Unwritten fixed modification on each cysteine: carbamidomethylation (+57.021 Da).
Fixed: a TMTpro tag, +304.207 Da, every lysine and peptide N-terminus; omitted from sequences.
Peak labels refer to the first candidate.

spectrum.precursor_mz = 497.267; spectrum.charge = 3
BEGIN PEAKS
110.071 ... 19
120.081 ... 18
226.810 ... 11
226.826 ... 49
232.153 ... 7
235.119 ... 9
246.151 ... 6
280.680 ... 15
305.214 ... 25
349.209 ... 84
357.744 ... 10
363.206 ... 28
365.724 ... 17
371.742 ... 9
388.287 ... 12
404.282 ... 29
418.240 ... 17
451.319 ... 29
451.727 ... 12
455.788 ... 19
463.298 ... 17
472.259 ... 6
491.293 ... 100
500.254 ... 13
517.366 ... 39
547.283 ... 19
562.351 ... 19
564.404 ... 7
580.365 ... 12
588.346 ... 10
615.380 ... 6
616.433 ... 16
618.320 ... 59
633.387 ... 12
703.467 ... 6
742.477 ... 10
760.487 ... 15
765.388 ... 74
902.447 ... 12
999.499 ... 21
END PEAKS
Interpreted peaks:
  418.240 y(4)
  547.283 y(5)
  618.320 y(6)
  765.388 y(7)
  902.447 y(8)
  451.727 y(8)++
  999.499 y(9)
  500.254 y(9)++
  491.293 b(1)
  588.346 b(2)
  363.206 b(3)++
  472.259 b(5)++
  463.298 a(1)
  235.119 PH internal
  110.071 H immonium
  120.081 F immonium
  305.214 whole tag
Best hit: WPHFAEATAR - 0.99
PTMs: only the fixed ones | Elemental formula: C63[13C]7H101N17[15N]2O17 | Share of listed intensity explained: 51% | Backbone bonds with an ion: 6 of 9 | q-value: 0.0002 | Neutral mass: 1488.779 Da | Residues whose order the peaks leave open: A7-R10

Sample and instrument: The digestion used trypsin. Measurements were performed with Orbitrap Fusion Lumos as the instrument.